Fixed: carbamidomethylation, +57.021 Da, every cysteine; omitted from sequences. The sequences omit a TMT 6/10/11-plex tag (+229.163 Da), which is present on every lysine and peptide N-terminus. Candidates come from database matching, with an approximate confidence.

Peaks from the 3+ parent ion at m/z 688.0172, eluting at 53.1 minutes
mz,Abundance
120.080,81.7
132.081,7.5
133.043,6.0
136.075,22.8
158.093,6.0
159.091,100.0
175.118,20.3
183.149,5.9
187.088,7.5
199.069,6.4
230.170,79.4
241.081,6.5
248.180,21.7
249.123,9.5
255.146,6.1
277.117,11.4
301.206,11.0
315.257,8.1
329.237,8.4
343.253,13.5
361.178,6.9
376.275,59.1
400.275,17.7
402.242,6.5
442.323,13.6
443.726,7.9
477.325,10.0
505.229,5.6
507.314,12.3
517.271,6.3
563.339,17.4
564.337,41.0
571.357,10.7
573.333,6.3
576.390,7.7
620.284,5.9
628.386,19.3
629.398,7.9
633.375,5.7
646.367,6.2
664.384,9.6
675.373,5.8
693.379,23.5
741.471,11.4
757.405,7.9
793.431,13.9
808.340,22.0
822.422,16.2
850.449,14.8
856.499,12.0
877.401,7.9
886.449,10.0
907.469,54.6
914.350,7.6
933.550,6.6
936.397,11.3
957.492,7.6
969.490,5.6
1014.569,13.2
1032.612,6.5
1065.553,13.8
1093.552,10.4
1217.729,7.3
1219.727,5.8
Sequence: AVYTEGGWFEEGMK
Probability: 99%
PTMs: only the fixed ones
Error: +0.7 ppm
Backbone bonds with an ion: 13 of 13
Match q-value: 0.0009
Protein: Lethal(3)malignant brain tumor-like protein 2 (L3MBTL2, Q969R5)
Labelled peaks: 376.275 = y1, 507.314 = y2, 564.337 = y3, 693.379 = y4, 822.422 = y5, 969.490 = y6, 301.206 = b1, 400.275 = b2, 563.339 = b3, 664.384 = b4, 793.431 = b5, 850.449 = b6, 907.469 = b7, 1093.552 = b8, 675.373 = y4-H2O, 1065.553 = a8, 249.123 = internal FE-CO, 277.117 = internal FE, 120.080 = immonium F, 136.075 = immonium Y, 159.091 = immonium W, 230.170 = cleaved tag

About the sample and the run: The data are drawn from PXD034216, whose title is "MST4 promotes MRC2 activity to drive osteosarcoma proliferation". Biological source: Homo sapiens. The sample was digested using trypsin. Data were collected with HCD fragmentation on Orbitrap Fusion.